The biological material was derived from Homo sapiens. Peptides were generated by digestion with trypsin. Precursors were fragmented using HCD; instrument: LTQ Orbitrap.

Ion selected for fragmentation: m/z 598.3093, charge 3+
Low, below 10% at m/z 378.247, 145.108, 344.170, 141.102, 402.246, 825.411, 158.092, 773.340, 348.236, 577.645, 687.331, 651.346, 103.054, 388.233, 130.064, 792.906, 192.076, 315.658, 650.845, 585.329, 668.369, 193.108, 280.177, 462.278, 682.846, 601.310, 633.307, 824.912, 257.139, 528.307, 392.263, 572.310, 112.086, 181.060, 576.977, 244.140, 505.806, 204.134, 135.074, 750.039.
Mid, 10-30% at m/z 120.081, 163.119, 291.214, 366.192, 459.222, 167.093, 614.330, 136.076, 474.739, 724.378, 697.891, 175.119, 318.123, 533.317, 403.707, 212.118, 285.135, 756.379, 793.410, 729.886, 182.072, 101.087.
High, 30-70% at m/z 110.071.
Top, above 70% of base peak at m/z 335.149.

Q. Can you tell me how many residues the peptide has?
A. Residues: 12.

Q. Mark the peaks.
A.
- 175.119: y1 +R
- 335.149: y2 +C(+57.02)
- 474.739: y6++
- 633.307: y9++ +GM(+15.99)L
- 682.846: y10++ +V
- 756.379: y11++ +F
- 528.307: b3 +(+144.10)-HFV
- 585.329: b4 +G
- 729.886: b10++
- 158.092: y1-NH3
- 318.123: y2-NH3
- 601.310: y9-CH4SO++
- 650.845: y10-CH4SO++
- 724.378: y11-CH4SO++
- 668.369: b5-CH4SO
- 576.977: precursor-CH4SO+++
- 614.330: int. PEK(+144.10)D
- 110.071: H immonium
- 112.086: R-NH3 immonium
- 120.081: F immonium
- 145.108: intact tag
- 651.346: y10-CH4SO++ isotope

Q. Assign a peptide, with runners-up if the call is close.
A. (+144.10)-HFVGM(+15.99)LPEK(+144.10)DC(+57.02)R [0.99]

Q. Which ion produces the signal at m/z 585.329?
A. That's b4 at m/z 585.329, in other words the first 4 residues (HFVG), charge 1+.

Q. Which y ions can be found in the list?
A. y1, y2, y6, y9, y10 and y11.

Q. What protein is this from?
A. Destrin (DSTN, P60981), residues 70 to 81.

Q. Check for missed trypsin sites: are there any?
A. Yes, 1; the enzyme did not cut after K9.